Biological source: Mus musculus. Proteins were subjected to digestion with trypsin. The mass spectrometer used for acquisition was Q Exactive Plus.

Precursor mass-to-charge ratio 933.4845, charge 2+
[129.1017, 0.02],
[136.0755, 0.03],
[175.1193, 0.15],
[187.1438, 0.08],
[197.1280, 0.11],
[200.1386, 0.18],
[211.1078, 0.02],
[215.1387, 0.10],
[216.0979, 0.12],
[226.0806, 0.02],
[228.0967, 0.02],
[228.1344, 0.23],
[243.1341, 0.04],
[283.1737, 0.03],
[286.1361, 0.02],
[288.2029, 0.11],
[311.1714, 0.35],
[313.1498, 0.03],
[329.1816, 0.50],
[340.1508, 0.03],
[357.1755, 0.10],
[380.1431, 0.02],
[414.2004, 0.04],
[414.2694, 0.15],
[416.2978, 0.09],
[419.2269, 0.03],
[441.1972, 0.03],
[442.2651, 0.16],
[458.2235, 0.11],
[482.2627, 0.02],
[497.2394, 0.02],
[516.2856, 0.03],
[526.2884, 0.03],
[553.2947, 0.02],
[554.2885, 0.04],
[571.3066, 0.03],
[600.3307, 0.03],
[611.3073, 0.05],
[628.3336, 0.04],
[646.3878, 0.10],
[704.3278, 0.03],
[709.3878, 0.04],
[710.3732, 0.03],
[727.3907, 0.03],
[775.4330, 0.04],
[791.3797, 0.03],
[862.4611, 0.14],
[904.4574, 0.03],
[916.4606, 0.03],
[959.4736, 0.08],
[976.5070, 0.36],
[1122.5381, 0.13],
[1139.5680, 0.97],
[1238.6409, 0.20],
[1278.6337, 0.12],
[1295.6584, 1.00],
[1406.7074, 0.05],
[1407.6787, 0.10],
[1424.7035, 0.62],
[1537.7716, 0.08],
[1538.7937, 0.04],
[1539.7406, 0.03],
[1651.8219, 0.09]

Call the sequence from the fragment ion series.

Given a precursor m/z of 933.4845 and a charge of 2+, the neutral mass equals 1864.954 Da.

y series, read from the C-terminus, starting from water plus a proton (19.018):
y1 175.1193: +156.1015 = R
y2 288.2029: +113.0836 = L/I
y3 416.2978: +128.0949 = K
y5 646.3878: +230.0900 = maybe E + T, or M + V; order not shown
y6 775.4330: +129.0452 = E
y7 862.4611: +87.0281 = S
y8 976.5070: +114.0459 = N
y9 1139.5680: +163.0610 = Y
y10 1238.6409: +99.0729 = V
y11 1295.6584: +57.0175 = G
y12 1424.7035: +129.0451 = E
y13 1537.7716: +113.0681 = L/I
y14 1651.8219: +114.0503 = N
From the end of the y ladder to the whole peptide (MH+): 214.14 = maybe L/I + T; order not shown

With a proton (1.007) as the starting point, the b ladder from the N-terminus reads:
b2 215.1387: +214.1314 = maybe L/I + T; order not shown
b3 329.1816: +114.0429 = N
b4 442.2651: +113.0835 = L/I
b5 571.3066: +129.0415 = E
b6 628.3336: +57.0270 = G
b7 727.3907: +99.0571 = V

Combined: <gap 214.1314>NLEGVYNSE<gap 230.0900>KLR. These steps give only the mass of each gap. Read L as L or I.

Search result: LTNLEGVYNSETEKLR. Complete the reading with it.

Gap 214.1314 -> LT (214.132)
Gap 230.0900 -> TE (230.090)
The peptide's calculated mass is 1864.953 Da.

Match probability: 0.99
Labelled peaks:
136.0755  immonium Y
175.1193  y1
187.1438  a2
197.1280  b2-H2O
200.1386  int(NL-CO)
215.1387  b2
216.0979  int(TN)
228.1344  int(NL)
243.1341  int(LE)
288.2029  y2
311.1714  b3-H2O
329.1816  b3
357.1755  int(NLE)
414.2004  int(NLEG)
414.2694  a4
416.2978  y3
442.2651  b4
458.2235  int(TNLE)
553.2947  b5-H2O
554.2885  b5-NH3
571.3066  b5
600.3307  a6
611.3073  b6-NH3
628.3336  b6
646.3878  y5
709.3878  b7-H2O
710.3732  b7-NH3
727.3907  b7
775.4330  y6
862.4611  y7
959.4736  y8-NH3
976.5070  y8
1122.5381  y9-NH3
1139.5680  y9
1238.6409  y10
1278.6337  y11-NH3
1295.6584  y11
1406.7074  y12-H2O
1407.6787  y12-NH3
1424.7035  y12
1537.7716  y13
1651.8219  y14